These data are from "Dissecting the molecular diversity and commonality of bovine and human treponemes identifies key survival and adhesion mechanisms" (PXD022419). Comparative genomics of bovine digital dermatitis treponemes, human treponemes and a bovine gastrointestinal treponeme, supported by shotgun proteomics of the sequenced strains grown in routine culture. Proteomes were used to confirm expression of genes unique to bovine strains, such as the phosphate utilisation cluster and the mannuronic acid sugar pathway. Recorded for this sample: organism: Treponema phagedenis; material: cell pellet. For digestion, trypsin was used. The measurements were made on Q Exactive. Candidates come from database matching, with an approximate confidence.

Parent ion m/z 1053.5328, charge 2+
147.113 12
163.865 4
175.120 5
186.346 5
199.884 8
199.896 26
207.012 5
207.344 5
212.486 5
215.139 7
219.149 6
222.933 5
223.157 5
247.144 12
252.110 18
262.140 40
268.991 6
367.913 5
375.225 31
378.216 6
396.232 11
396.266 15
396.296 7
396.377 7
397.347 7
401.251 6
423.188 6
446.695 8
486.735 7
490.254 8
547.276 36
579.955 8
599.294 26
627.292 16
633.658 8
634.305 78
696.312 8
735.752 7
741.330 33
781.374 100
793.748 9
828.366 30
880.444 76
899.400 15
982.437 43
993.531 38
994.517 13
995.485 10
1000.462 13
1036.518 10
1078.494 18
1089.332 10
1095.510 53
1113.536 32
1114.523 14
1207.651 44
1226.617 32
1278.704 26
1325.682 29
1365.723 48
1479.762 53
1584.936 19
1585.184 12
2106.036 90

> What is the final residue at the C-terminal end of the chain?
K, lysine.

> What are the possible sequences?
VFENHNSATIIVFSGDLDK [very high]

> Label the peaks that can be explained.
147.11 [y1], 262.14 [y2], 375.23 [y3], 490.25 [y4], 547.28 [y5], 634.31 [y6], 781.37 [y7], 880.44 [y8], 993.53 [y9], 1207.65 [y11], 1278.70 [y12], 1365.72 [y13], 1479.76 [y14], 247.14 [b2], 627.29 [b5], 741.33 [b6], 828.37 [b7], 899.40 [b8], 1000.46 [b9], 1113.54 [b10], 1226.62 [b11], 1325.68 [b12], 995.49 [y18-NH3++], 982.44 [b9-H2O], 1095.51 [b10-H2O], 219.15 [a2], 599.29 [a5], 215.14 [internal TI], 252.11 [internal NH]

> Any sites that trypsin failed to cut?
Count: 0.

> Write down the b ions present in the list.
b2, b5, b6, b7, b8, b9, b10, b11 and b12.